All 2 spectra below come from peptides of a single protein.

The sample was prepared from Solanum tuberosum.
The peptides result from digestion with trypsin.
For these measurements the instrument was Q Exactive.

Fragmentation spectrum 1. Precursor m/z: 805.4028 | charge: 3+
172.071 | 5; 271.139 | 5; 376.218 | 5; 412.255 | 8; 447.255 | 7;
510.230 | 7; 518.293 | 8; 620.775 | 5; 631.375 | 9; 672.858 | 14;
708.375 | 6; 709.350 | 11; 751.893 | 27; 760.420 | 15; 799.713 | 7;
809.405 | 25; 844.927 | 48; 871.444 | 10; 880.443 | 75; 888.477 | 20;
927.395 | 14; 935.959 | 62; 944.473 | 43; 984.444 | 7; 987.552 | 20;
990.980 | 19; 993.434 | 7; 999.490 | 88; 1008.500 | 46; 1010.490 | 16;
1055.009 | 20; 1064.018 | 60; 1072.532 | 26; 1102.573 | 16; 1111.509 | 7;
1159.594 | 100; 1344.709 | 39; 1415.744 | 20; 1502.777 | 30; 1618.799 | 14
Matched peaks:
  172.071 b2
  271.139 b3
  376.218 y4
  447.255 y5
  510.230 b5-NH3
  518.293 y6
  631.375 y7
  672.858 y13++
  708.375 y14++
  751.893 y15++
  760.420 y8
  809.405 y16++
  844.927 y17++
  871.444 y9-NH3
  880.443 y18++
  888.477 y9
  935.959 y19-NH3++
  944.473 y19++
  987.552 y10
  999.490 y20-H2O++
  1008.500 y20++
  1064.018 y21-NH3++
  1072.532 y21++
  1102.573 y11
  1159.594 y12
  1344.709 y13
  1415.744 y14
  1502.777 y15
Sequences that fit:
* GNVQQQAADSAK[Carbamidomethyl]GDVQELAAASAK | 0.90

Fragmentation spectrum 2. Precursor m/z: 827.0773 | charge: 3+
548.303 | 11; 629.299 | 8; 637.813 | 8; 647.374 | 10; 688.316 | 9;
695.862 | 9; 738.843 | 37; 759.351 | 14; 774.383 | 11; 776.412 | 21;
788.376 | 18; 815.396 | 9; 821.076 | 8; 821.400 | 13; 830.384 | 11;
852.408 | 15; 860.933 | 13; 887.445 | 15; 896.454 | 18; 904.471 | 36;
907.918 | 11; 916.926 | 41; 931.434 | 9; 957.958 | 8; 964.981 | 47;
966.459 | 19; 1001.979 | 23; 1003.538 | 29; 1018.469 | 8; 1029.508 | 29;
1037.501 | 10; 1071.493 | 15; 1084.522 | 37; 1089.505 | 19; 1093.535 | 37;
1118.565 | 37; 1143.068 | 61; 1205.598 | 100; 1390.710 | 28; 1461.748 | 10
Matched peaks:
  548.303 y6
  629.299 b12-NH3++
  637.813 b12++
  647.374 y7
  688.316 b6
  695.862 y13++
  738.843 b14++
  759.351 b7
  776.412 y8
  788.376 b15++
  821.076 p-H2O+++
  821.400 p-NH3+++
  830.384 b8
  852.408 b16++
  860.933 y17++
  887.445 y9-NH3
  896.454 y18++
  904.471 y9
  907.918 b17-H2O++
  916.926 b17++
  931.434 b9
  964.981 y19++
  966.459 b18++
  1001.979 b19++
  1003.538 y10
  1018.469 b10
  1029.508 y20++
  1037.501 b20++
  1071.493 b11-H2O
  1084.522 y21-H2O++
  1089.505 b11
  1093.535 y21++
  1118.565 y11
  1143.068 y22++
  1205.598 y12
  1390.710 y13
  1461.748 y14
Sequences that fit:
* GHVQEHAATSAK[Carbamidomethyl]SDVQEVAATSAK | 0.90

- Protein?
  Nucleic acid binding protein (LOC102601596, M1CKN2).

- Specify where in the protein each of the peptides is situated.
  GNVQQQAADSAKGDVQELAAASAK (259-282), GHVQEHAATSAKSDVQEVAATSAK (295-318).

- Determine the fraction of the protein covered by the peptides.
  That is 48 of 340 residues, so 14%.